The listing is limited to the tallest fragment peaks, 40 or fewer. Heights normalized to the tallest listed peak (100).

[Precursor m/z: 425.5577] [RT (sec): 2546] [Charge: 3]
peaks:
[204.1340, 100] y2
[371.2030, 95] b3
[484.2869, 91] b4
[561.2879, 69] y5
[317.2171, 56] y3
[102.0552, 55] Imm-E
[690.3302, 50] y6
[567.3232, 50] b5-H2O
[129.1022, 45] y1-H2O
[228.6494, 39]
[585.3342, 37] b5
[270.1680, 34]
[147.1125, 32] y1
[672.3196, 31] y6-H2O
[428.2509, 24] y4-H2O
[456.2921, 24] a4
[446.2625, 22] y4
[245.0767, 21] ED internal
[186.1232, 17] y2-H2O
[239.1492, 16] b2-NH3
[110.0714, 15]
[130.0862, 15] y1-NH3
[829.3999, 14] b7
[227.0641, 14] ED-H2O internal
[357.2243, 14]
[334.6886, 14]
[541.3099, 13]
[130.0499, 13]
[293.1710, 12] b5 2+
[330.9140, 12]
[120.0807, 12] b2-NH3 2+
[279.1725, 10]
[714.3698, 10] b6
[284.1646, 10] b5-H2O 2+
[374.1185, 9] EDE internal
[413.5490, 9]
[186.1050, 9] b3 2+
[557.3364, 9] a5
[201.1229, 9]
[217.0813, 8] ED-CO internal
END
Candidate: VRDLTEDELGK [confident]
Modifications: none; Molecular formula: C53H91N15O21; Theoretical neutral mass: 1273.6514 Da; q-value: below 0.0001; Protein match: Small ribosomal subunit protein uS13 (rpsM, A0ABM5M3P9); Location: 45-55; Precursor neutral mass: 1273.651 Da; Residues the ladder does not order: V1-D3

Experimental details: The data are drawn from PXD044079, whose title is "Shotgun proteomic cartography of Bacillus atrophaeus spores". Sample organism: Bacillus atrophaeus ATCC 9372. Sample conditions: strain: ATCC 9372; material: spores; extract: SDS-PAGE single band, trypsin digest. Protease used: trypsin. Analysis was carried out on Q Exactive HF.